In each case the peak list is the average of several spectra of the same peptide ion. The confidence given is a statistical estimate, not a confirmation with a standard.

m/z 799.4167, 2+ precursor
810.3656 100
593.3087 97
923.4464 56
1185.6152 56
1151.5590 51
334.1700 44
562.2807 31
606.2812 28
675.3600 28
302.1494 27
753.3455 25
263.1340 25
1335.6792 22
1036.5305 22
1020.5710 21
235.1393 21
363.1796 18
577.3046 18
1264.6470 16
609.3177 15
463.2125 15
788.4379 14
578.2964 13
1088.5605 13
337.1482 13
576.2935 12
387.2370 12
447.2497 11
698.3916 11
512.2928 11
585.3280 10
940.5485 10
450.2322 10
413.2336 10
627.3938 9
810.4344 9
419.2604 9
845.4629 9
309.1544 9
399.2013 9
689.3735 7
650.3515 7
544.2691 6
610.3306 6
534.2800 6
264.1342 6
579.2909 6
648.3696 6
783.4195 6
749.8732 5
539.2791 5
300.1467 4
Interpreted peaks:
235.1393 → a2
263.1340 → b2
264.1342 → b2 M+1
300.1467 → internal AID
334.1700 → b3
363.1796 → y3
413.2336 → internal AIDL
419.2604 → a4
447.2497 → b4
463.2125 → internal YAID
534.2800 → a5
544.2691 → b5-H2O
562.2807 → b5
576.2935 → y10 2+
606.2812 → y5
675.3600 → b6
749.8732 → y13 2+
753.3455 → y6
788.4379 → b7
810.3656 → y7
845.4629 → b8
923.4464 → y8
1036.5305 → y9
1151.5590 → y10
1264.6470 → y11
1335.6792 → y12
First choice: VYAIDLLGFGWSEK
P(correct): 99%
Modifications: none
Formula: C77H112N16O21
Calculated mass: 1596.8188 Da
Explained intensity: 59%
Order taken from the database: G10-W11, S12-K14

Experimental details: The sample comes from Zea mays. Note that fragmentation was by CID.